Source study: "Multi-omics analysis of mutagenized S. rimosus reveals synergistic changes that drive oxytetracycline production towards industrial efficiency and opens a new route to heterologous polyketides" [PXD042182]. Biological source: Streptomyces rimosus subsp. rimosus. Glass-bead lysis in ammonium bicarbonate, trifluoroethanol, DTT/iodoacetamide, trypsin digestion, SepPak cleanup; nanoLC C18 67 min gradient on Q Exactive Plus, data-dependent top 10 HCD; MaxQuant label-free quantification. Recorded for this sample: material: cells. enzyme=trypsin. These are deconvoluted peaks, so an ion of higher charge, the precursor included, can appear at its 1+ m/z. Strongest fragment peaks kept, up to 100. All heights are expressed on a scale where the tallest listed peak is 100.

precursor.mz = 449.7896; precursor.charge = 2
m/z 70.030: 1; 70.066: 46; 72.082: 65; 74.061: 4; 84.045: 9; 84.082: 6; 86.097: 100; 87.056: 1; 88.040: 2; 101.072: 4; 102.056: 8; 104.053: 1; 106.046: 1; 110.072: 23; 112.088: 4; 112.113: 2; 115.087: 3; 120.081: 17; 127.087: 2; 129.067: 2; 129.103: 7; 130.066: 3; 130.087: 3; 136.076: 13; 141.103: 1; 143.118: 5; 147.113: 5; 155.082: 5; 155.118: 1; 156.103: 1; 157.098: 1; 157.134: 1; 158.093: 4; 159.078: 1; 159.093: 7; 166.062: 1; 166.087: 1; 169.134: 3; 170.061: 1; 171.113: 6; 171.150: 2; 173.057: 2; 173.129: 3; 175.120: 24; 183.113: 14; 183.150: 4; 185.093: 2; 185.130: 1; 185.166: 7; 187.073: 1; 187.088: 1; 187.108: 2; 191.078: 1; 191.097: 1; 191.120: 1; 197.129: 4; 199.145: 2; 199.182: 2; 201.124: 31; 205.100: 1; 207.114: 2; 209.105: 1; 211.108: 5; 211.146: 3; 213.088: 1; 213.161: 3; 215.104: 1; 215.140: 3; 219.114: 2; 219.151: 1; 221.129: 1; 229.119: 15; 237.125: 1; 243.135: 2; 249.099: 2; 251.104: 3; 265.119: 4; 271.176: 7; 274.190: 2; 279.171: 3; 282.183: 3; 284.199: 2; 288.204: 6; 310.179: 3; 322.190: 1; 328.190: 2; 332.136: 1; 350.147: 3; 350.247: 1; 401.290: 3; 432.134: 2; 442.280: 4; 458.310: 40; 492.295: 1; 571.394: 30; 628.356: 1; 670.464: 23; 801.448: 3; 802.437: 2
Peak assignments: 175.12 -> y1, 288.20 -> y2, 401.29 -> y3, 458.31 -> y4, 571.39 -> y5, 670.46 -> y6, 229.12 -> b2, 328.19 -> b3, 158.09 -> y1-17, 271.18 -> y2-17, 211.11 -> b2-18, 310.18 -> b3-18, 102.06 -> a1, 201.12 -> a2, 143.12 -> LG-28 internal, 171.11 -> LG internal, 171.15 -> VV-28 internal, 185.17 -> VL-28 internal, 199.15 -> VV internal, 213.16 -> VL internal, 284.20 -> LGI internal, 72.08 -> immonium V, 84.05 -> immonium E-18, 86.10 -> immonium L/I, 112.09 -> immonium R-17
Match: EVVLGILR
Assignment confidence: confident
Chemical formula: C41H75N11O11; Calculated mass: 897.5648 Da; Precursor error: -0.1 ppm; Intensity explained: 60%; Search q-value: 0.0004; Source protein: site-specific DNA-methyltransferase (adenine-specific) (SRIMR7_20875, A0ABY3Z3A6); Residues: 830-837; Taxon: Streptomyces rimosus; Measured neutral mass: 897.565 Da; Order not shown by the fragments: E1-V2